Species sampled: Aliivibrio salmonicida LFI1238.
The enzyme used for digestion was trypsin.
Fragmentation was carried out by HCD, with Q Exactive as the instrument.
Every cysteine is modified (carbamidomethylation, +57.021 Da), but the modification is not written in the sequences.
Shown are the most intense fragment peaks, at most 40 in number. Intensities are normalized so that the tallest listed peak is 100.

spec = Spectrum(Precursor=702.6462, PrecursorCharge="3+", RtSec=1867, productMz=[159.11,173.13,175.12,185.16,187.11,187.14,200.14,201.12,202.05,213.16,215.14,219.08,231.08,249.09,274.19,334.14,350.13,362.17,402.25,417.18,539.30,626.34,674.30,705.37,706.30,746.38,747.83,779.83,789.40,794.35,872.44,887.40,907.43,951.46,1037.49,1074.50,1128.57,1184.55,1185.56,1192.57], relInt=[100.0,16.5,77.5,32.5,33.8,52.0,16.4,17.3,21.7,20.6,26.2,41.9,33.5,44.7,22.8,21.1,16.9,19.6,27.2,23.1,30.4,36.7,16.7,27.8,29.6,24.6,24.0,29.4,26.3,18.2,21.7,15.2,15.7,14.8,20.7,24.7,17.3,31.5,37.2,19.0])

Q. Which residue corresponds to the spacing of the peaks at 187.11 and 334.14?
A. Measured gap 147.03 versus residue mass 147.04: a match to methionine (M) with oxidation.

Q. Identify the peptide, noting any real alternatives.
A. {"SVM[+15.9949]TLFSDASDM[+15.9949]YSHQVR": 0.99}

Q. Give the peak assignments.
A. 159.11 is a_2, 175.12 is y_1, 187.11 is b_2, 274.19 is y_2, 334.14 is b_3, 350.13 is FSD internal, 362.17 is M[+15.9949]TL internal, 402.25 is y_3, 417.18 is b_4-H2O, 539.30 is y_4, 626.34 is y_5, 674.30 is y_12-CH4SO^2+, 706.30 is y_12^2+, 747.83 is y_13-CH4SO^2+, 779.83 is y_13^2+, 789.40 is y_6, 872.44 is y_7-CH4SO, 1074.50 is y_9-CH4SO

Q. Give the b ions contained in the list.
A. b2 and b3.